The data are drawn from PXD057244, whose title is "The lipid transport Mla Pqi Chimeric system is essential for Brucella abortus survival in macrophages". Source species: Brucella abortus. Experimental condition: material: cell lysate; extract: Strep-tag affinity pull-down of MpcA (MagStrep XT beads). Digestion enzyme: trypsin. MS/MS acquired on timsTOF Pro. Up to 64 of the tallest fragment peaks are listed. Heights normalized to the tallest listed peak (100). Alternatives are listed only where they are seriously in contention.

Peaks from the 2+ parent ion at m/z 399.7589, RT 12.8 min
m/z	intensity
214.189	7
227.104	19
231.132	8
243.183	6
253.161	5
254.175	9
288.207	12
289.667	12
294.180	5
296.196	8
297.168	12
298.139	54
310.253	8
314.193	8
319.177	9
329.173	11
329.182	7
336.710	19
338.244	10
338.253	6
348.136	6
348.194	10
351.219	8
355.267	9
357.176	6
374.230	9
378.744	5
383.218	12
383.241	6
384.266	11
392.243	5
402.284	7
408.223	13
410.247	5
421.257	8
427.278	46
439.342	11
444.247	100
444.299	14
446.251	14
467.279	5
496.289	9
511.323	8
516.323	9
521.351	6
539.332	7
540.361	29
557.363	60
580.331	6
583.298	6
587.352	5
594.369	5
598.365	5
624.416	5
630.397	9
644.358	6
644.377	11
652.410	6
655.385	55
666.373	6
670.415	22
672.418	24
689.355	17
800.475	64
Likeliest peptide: KLIPEAK
Certainty: moderate, 75%
Observed mass: 797.503 Da
Peak annotations: 444.247 = y4 | 670.415 = y6 | 355.267 = b3 | 652.410 = b6 | 329.182 = y3-H2O | 338.244 = b3-NH3 | 214.189 = a2